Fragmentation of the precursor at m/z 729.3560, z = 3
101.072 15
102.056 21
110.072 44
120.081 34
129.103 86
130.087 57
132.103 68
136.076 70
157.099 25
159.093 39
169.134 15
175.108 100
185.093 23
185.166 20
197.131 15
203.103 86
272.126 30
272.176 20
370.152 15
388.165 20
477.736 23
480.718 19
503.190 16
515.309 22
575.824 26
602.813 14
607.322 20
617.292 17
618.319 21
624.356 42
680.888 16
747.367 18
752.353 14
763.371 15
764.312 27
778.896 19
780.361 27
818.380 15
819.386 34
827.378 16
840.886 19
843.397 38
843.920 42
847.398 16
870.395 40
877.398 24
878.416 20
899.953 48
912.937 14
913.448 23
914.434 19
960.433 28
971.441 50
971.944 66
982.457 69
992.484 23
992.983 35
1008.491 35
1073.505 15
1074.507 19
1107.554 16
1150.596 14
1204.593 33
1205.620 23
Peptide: TTSASQKDYPVDYSHFNIL
Confidence: secure, 99%
Monoisotopic mass: 2185.0328 Da
Error: +6.1 ppm
Intensity explained: 48%
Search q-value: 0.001
Precursor neutral mass: 2185.046 Da
Order taken from the database: S3-A4, S5-D8, D12-H15, F16-N17
Marked peaks:
a2: 175.108
b2: 203.103
Y immonium: 136.076
b9: 982.457
y1: 132.103
b17^2+ isotope: 971.944
b17^2+: 971.441
H immonium: 110.072
y17^2+ isotope: 992.983
y8: 1008.491
b8: 819.386
F immonium: 120.081
y10: 1204.593
b3-18: 272.126
b2-18: 185.093
y17^2+: 992.484
y15^2+: 913.448
YSH internal: 388.165
b15^2+: 840.886
DYSH internal: 503.190
y9: 1107.554
Q immonium: 101.072
YSH-18 internal: 370.152
y10^2+: 602.813

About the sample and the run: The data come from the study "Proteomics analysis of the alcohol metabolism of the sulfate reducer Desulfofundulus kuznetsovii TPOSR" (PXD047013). The biological source of the sample is Desulfofundulus sp. TPOSR. Proteolysis was carried out with trypsin. The instrument was Orbitrap Exploris 480, and the fragmentation method was HCD.